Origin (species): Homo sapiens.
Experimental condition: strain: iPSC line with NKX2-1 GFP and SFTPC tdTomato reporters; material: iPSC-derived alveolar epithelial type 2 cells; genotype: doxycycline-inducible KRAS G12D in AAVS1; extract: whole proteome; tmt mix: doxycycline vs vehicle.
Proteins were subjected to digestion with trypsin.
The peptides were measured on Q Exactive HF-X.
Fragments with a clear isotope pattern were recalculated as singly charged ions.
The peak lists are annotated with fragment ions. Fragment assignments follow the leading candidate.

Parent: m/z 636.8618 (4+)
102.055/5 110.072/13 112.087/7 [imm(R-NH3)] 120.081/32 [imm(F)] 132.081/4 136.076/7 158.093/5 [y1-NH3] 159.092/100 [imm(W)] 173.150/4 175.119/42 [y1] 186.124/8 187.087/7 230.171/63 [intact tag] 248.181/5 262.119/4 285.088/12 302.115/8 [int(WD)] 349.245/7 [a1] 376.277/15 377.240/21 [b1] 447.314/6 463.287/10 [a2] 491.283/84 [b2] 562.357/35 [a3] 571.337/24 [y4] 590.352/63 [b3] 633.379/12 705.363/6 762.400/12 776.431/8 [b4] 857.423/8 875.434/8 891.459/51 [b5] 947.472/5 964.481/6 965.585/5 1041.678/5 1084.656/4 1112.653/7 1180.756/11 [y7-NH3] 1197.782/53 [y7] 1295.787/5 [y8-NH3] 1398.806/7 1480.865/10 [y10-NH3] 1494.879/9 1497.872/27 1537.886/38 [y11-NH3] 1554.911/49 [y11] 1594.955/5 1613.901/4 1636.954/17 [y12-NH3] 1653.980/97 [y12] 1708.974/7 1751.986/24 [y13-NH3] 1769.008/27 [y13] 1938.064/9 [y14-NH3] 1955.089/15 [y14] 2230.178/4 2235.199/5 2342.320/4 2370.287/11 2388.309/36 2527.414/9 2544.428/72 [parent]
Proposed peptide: (tmt)-FNVWDVGGQDK(tmt)IRPLWR
Confidence: 99%
Mods: a TMT 6/10/11-plex tag on the N-terminus and a TMT 6/10/11-plex tag on K11
Monoisotopic mass: 2543.4167 Da
Matched intensity: 77%
Bond coverage: 9 of 16
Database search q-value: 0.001
Organism: Homo sapiens
Precursor neutral mass: 2543.418 Da
Stretches of unproven order: G7-D10, K11-R13, P14-W16